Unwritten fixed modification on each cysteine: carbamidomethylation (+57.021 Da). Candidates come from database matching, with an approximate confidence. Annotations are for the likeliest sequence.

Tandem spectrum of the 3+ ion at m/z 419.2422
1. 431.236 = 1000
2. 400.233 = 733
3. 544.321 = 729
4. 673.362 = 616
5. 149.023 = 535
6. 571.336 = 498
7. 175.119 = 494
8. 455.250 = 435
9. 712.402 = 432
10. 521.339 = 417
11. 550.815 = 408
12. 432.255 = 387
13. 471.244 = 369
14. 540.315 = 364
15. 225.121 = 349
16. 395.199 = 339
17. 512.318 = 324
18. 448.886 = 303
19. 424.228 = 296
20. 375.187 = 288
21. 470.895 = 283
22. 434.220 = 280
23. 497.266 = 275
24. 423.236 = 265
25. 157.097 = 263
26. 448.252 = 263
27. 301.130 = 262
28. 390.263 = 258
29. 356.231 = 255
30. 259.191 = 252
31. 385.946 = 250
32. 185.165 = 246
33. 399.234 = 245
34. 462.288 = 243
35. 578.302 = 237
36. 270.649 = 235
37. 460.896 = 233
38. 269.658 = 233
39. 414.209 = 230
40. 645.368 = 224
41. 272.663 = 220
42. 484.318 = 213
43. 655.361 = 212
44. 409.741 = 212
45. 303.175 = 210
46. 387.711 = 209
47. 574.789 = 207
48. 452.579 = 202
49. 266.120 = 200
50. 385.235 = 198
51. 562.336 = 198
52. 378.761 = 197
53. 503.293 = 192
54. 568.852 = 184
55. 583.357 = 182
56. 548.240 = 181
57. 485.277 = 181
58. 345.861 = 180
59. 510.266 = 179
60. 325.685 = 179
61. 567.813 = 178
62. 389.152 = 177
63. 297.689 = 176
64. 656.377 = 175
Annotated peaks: 175.119 is y1 +R, 303.175 is y2 +Q, 431.236 is y3 +Q, 544.321 is y4 +L, 272.663 is y4++, 673.362 is y5 +E, 400.233 is y9+++, 157.097 is b2 +GV, 399.234 is b3 +K[GG], 512.318 is b4 +L, 583.357 is b5 +A, 712.402 is b6 +E, 414.209 is y3-NH3
What it could be:
1. GVK[GG]LAELQQR 99%
Modified residues: a diglycine remnant of ubiquitin on K3; Molecular formula: C53H94N18O17; Calculated mass: 1254.7044 Da; Precursor error: +0.3 ppm; Share of listed intensity explained: 30%; Cleavages seen: 9 of 9; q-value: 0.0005; Precursor neutral mass: 1254.705 Da; Order not fixed by the main ion series: none

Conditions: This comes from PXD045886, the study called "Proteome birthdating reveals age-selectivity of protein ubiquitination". Species: Homo sapiens. The study develops proteome birthdating, which barcodes proteins by their time of synthesis with NeuCode isotopic lysine labels, to measure turnover and the age distribution of ubiquitinated proteins in human cells. These two runs are vehicle (DMSO) treated replicates. Cell lysis in urea, trypsin or Lys-C digestion (S-Trap), optional Ke-GG antibody enrichment of ubiquitin remnant peptides or high-pH StageTip fractionation; nanoLC C18 120 min gradient on Orbitrap Fusion Lumos, DDA with 500K MS1 for NeuCode quantification. Experimental condition: treatment: vehicle (DMSO). Proteolysis: trypsin. Mass spectrometer: Orbitrap Fusion Lumos. Fragmentation method: HCD.